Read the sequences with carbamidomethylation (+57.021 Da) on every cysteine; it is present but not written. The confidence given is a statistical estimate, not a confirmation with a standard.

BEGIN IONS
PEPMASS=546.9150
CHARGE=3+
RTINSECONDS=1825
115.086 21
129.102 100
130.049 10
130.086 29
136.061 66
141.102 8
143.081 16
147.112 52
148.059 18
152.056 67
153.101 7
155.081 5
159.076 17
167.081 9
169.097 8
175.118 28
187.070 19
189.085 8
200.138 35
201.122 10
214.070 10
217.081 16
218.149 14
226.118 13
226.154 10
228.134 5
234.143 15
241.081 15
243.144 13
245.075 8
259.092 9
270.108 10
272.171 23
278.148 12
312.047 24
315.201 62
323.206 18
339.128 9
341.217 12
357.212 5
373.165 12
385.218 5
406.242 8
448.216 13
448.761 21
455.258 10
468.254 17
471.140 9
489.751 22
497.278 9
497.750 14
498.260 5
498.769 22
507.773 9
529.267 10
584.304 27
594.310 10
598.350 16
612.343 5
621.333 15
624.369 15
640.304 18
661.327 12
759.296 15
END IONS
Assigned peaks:
147.112: y1
218.149: y2
315.201: y3
584.304: y6
143.081: b2
385.218: b4
129.102: y1-H2O
130.086: y1-NH3
200.138: y2-H2O
201.122: y2-NH3
468.254: b5-H3PO4
115.086: a2
270.108: int PGD
323.206: int PPK
Candidates:
1. AANKT[Phospho]PPKS[Phospho]PGDPAK	99%
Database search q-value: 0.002; Species: Rattus norvegicus; Measured neutral mass: 1637.723 Da

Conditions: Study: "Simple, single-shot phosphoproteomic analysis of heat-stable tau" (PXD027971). Species in the dataset: Macaca mulatta and Rattus norvegicus. Proteolysis was carried out with trypsin. Instrument | Q Exactive.